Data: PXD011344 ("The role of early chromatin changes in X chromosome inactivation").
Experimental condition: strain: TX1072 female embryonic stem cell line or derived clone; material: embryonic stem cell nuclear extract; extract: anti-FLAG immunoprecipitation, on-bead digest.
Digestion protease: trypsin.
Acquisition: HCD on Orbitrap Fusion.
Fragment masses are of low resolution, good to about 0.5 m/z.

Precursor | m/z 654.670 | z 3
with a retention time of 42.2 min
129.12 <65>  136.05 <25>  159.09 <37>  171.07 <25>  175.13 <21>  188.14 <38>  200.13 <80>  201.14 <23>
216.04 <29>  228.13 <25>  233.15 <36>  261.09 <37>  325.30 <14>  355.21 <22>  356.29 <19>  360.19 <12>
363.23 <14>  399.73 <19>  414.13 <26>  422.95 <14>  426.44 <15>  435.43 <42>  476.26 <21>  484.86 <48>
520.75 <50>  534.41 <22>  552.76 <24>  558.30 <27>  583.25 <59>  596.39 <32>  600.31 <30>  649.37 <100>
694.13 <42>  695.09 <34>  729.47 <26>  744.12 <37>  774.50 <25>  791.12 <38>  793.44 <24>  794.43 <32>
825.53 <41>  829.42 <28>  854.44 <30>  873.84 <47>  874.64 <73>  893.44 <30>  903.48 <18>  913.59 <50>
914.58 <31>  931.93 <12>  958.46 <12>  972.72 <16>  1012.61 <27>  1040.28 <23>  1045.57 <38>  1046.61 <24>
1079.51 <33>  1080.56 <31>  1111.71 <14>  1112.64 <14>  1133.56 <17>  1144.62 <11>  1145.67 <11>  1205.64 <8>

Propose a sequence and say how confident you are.
NTPYVNEVSNDEALLKR, probability 99%

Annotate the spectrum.
136.05 = imm. Y | 175.13 = y1 | 188.14 = a2 | 216.04 = b2 | 422.95 = y7²⁺ | 476.26 = b4 | 558.30 = b5-NH3 | 583.25 = y15³⁺ | 600.31 = y5 | 694.13 = y12²⁺ | 729.47 = y6 | 744.12 = y13²⁺ | 825.53 = y14²⁺ | 873.84 = y15²⁺ | 958.46 = y8 | 1045.57 = y9 | 1046.61 = y9 isotope | 1144.62 = y10 | 1205.64 = a11

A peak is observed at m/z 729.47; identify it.
The signal at m/z 729.47 corresponds to y6, namely the last 6 residues (EALLKR), charge 1+.

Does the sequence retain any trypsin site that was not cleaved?
1 skipped, after K16.